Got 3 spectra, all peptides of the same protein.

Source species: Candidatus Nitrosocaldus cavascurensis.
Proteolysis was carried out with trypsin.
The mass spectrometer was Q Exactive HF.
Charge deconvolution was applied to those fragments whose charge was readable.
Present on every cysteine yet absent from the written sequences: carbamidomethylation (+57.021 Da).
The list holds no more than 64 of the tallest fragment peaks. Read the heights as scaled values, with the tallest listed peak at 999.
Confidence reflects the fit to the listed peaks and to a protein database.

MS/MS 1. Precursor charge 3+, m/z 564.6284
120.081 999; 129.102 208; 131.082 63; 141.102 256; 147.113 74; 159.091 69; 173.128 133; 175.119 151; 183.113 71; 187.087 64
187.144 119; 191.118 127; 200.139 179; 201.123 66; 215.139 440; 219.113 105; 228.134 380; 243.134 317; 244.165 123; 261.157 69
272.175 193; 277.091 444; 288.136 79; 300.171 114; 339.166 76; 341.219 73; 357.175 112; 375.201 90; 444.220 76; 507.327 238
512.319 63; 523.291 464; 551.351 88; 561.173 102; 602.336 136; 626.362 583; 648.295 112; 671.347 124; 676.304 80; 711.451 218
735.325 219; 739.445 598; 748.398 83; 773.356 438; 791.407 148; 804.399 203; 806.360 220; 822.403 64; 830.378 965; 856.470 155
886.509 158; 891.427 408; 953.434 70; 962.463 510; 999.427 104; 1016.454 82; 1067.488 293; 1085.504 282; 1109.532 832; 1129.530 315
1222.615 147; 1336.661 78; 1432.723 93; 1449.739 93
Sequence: RIELNIFASSDANNK [99%]
Annotation: 120.08: imm(F); 739.45: b6; 626.36: b5; 806.36: y8; 735.33: y7; 711.45: a6; 129.10: y1-H2O; 886.51: b7; 191.12: b3-H2O²⁺; 648.30: y6; 357.18: internal ELN; 375.20: y3; 339.17: internal ELN-H2O; 147.11: y1; 341.22: internal LNI; 953.43: y9; 261.16: y2; 131.08: y2²⁺; 512.32: b4

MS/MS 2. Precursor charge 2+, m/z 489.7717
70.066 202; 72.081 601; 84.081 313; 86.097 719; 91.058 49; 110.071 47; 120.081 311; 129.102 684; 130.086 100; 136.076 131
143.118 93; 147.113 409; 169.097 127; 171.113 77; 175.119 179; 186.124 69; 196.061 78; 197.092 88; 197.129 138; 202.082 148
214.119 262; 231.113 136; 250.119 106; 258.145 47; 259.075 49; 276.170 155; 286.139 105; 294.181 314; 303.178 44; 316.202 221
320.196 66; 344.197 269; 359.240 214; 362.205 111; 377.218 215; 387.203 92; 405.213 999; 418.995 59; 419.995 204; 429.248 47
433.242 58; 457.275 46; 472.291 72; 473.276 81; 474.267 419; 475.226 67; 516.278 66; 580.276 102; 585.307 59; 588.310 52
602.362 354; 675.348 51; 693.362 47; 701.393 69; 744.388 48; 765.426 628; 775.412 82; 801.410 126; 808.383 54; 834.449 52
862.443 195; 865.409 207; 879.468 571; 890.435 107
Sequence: VNYKDALR [99%]
Annotation: 86.10: imm(L/I); 765.43: y6; 72.08: imm(V); 879.47: y7; 474.27: y4; 602.36: y5; 84.08: imm(K-NH3); 214.12: b2; 359.24: y3; 862.44: y7-NH3; 175.12: y1; 136.08: imm(Y); 197.09: b2-NH3; 186.12: a2

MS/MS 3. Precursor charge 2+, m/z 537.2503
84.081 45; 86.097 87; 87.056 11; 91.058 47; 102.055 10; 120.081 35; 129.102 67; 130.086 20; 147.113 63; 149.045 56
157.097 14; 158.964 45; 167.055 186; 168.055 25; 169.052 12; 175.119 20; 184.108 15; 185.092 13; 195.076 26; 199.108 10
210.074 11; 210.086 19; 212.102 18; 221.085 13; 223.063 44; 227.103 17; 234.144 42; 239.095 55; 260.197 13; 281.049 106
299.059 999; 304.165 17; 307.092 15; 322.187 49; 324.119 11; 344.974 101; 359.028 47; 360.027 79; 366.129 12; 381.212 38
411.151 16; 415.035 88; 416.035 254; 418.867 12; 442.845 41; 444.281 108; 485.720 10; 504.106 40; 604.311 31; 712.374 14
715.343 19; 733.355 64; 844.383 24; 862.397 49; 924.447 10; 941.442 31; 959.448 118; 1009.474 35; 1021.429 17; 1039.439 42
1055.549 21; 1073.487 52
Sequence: NPEECPSIK [99%]
Annotation: 959.45: y8; 444.28: y4; 86.10: imm(L/I); 129.10: y1-H2O; 733.36: y6; 147.11: y1; 1073.49: parent; 862.40: y7; 84.08: imm(K-NH3); 941.44: y8-H2O; 604.31: y5; 195.08: b2-NH3; 844.38: y7-H2O; 130.09: y1-NH3; 715.34: y6-H2O; 212.10: b2; 184.11: a2; 260.20: y2; 87.06: a1; 324.12: b3-NH3; 102.06: imm(E)

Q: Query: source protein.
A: CARDB domain-containing protein (NCAV_1626, A0A2K5AT44).

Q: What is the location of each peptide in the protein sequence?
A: NPEECPSIK (46-54), RIELNIFASSDANNK (386-400), VNYKDALR (515-522).

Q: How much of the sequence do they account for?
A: Sequence coverage is 5% (32 of 597 residues).